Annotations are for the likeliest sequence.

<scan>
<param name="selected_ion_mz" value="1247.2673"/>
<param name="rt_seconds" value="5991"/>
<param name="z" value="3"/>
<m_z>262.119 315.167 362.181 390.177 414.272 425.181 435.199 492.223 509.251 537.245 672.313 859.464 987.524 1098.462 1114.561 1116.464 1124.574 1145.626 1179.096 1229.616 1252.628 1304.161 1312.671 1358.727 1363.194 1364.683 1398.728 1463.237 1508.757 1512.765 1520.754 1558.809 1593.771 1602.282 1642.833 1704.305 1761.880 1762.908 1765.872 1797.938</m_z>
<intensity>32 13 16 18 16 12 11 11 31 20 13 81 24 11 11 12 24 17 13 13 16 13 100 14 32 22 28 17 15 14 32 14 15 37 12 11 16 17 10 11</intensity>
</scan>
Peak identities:
y9 859.46
y10 +Q 987.52
y11 +H 1124.57
y12 +Q 1252.63
y17 1797.94
y21++ 1114.56
y22++ +E 1179.10
y25++ +PAV 1312.67
y26++ +T 1363.19
y27++ +A 1398.73
y28++ +E 1463.24
y29++ +D 1520.75
y30++ +Y 1602.28
y32++ +GF 1704.31
b3 +GGF 262.12
b5 +AG 390.18
b6 +F 537.25
b11 1116.46
y25-NH3++ 1304.16
y30-NH3++ 1593.77
b11-H2O 1098.46
a5 362.18
a6 509.25
Proposed peptides:
1. GGFAGFYDEATPAVELTSEGVEFLQHQPGSVLGSSR (confidence 0.90)
Chemical formula: C166H247N43O56 | Calculated mass: 3738.7802 Da | Precursor mass error: -0.0 ppm | Explained intensity: 72% | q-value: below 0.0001 | From protein: Pyrophosphate-dependent phosphofructose kinase (Esi_0216_0030, D7FRM0) | Protein positions: 161-196 | Species: Ectocarpus siliculosus | Measured neutral mass: 3738.780 Da

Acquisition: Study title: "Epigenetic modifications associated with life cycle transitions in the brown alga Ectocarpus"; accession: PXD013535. The material is from Ectocarpus siliculosus. Experimental condition: strain: Ec32; material: histones from isolated nuclei; extract: acid-extracted histones, SDS-PAGE gel band, protease digest. The proteins had been digested by trypsin. Measured on Q Exactive HF-X (HCD).